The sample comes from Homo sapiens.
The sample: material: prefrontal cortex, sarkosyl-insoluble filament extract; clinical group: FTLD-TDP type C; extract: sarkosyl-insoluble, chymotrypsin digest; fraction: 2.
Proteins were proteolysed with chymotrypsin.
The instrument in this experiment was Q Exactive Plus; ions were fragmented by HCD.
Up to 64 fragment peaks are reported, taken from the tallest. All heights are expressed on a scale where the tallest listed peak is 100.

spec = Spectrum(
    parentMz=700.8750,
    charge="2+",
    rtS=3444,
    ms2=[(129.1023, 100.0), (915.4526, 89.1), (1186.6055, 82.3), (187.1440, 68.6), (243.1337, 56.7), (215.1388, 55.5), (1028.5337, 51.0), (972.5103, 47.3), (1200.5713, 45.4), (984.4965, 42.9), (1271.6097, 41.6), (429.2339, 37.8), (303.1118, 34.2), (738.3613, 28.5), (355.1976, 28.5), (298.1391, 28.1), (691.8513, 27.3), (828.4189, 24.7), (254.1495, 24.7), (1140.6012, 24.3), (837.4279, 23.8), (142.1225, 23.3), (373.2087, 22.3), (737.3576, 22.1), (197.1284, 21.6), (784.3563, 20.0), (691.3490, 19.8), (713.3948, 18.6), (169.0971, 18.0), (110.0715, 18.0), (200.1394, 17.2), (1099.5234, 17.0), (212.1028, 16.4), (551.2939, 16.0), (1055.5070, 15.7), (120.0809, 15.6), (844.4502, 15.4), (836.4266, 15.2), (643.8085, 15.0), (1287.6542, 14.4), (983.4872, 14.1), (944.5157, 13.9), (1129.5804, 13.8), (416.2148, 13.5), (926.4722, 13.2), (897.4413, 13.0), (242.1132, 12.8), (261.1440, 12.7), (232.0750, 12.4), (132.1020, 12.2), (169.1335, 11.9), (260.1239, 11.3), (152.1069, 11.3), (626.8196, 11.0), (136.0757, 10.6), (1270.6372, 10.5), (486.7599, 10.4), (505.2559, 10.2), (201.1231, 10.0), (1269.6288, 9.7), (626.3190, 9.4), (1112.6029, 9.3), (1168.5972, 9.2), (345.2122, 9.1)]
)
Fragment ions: 915.4526 is y8, 1186.6055 is y11, 187.1440 is a2, 243.1337 is y2-H2O, 215.1388 is b2, 1028.5337 is y9, 972.5103 is b9, 429.2339 is y4, 355.1976 is b4-H2O, 298.1391 is int(PAE), 828.4189 is y7, 254.1495 is b3-H2O, 1140.6012 is b11, 373.2087 is b4, 197.1284 is b2-H2O, 713.3948 is y6, 169.0971 is int(PA), 844.4502 is b8, 1287.6542 is y12, 944.5157 is a9, 1129.5804 is y10, 897.4413 is y8-H2O, 242.1132 is int(TGT-H2O), 261.1440 is y2, 132.1020 is y1, 260.1239 is int(TGT), 626.8196 is b12-H2O++ 13C, 1270.6372 is y12-NH3, 486.7599 is b9++, 201.1231 is int(LS), 626.3190 is b12-H2O++, 1112.6029 is a11, 1168.5972 is y11-H2O, 345.2122 is a4
Rank 1: LTGTLSDRQPAEL
Conf.: confident, 99%
Modified residues: none
Protein match: 85/88 kDa calcium-independent phospholipase A2 (PLA2G6, O60733)
Organism: Homo sapiens
Precursor neutral mass: 1399.735 Da
Termini: one end was not made by the enzyme